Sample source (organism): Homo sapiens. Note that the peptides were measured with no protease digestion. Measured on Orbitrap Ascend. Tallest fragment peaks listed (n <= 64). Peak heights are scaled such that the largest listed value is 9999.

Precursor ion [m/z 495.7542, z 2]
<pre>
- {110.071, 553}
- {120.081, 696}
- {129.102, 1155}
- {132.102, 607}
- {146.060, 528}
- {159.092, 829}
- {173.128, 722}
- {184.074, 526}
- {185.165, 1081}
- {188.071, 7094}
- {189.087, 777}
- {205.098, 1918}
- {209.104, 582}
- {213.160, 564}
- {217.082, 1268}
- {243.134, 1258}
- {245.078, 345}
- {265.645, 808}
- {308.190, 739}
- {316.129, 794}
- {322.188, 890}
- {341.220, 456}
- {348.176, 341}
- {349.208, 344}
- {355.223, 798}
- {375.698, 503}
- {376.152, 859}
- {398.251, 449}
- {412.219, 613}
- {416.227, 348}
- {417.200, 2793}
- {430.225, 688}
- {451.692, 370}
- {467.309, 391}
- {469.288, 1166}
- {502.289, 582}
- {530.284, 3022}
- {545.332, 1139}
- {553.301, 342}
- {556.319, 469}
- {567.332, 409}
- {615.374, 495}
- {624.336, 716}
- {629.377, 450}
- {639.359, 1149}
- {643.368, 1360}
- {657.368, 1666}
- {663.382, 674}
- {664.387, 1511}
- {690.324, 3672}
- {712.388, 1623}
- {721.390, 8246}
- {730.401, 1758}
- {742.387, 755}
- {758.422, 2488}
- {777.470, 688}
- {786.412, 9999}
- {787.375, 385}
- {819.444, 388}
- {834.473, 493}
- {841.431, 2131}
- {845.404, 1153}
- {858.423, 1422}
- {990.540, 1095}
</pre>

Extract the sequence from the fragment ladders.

From precursor m/z 495.7542 and charge 2+, the neutral mass comes to 989.494 Da.

b ions, from the N-terminus, starting at a proton (1.007):
b? 398.251: +397.244 = an open gap
b? 469.288: +71.037 = A
b? 556.319: +87.031 = S
b? 657.368: +101.049 = T
b? 786.412: +129.044 = E
Remainder from the last b ion to MH+ minus water: 186.08 = W

Combined: (397.244 Da)ASTEW. These steps give only the mass of each gap.

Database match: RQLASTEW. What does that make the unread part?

Gap 397.244 -> RQL (397.244)
The peptide's calculated mass is 989.493 Da.

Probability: 98%
Peaks accounted for: {"b7": 786.41, "y1": 205.10, "b6": 657.37, "b4": 469.29, "b6-H2O": 639.36, "W immonium": 159.09, "y2-H2O": 316.13, "b5": 556.32, "a6": 629.38, "b3": 398.25}